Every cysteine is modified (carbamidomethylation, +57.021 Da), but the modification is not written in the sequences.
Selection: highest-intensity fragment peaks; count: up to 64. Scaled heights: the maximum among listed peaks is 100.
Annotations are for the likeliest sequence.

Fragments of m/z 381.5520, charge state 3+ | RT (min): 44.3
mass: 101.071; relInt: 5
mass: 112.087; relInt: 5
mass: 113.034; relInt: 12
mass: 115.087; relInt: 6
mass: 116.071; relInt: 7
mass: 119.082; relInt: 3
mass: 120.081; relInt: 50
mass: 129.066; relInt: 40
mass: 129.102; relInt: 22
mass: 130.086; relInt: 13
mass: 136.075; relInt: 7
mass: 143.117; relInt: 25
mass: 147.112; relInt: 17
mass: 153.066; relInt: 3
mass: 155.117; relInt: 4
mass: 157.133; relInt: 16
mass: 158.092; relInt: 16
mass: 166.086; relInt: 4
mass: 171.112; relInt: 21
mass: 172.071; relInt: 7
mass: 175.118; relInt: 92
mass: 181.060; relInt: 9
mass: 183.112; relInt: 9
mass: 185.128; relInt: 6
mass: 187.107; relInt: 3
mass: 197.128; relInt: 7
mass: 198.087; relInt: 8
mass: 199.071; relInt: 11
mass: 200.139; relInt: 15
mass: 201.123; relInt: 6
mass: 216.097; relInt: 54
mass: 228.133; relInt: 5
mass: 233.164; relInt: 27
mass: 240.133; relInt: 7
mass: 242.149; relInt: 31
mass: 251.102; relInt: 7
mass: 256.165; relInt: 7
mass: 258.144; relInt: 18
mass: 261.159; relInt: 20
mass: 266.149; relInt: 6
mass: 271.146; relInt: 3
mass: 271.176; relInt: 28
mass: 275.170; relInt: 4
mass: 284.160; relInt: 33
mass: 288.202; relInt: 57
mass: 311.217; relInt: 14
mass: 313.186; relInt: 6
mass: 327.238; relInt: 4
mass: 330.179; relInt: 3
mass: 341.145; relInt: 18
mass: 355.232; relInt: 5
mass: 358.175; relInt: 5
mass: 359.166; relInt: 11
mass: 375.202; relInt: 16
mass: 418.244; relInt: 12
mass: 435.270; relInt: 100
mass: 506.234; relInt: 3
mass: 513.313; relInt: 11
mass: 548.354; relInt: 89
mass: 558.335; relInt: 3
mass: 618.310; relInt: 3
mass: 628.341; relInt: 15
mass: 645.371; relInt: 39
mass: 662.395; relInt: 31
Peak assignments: {"147.112": "y1+ +K", "275.170": "y2+ +Q", "618.310": "y5+ +DDI", "171.112": "b2+ +AV", "242.149": "b3+ +A", "355.232": "b4+ +I", "129.102": "y1-H2O+", "130.086": "y1-NH3+", "258.144": "y2-NH3+", "143.117": "a2+", "327.238": "a4+", "101.071": "immonium Q"}
Top hit: AVAIAVDDIQK - 0.90
Modifications: none
Mass error: -0.1 ppm
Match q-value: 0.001

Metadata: Experimental condition: material: cell pellet. Digestion protease: trypsin. Source instrument: Q Exactive.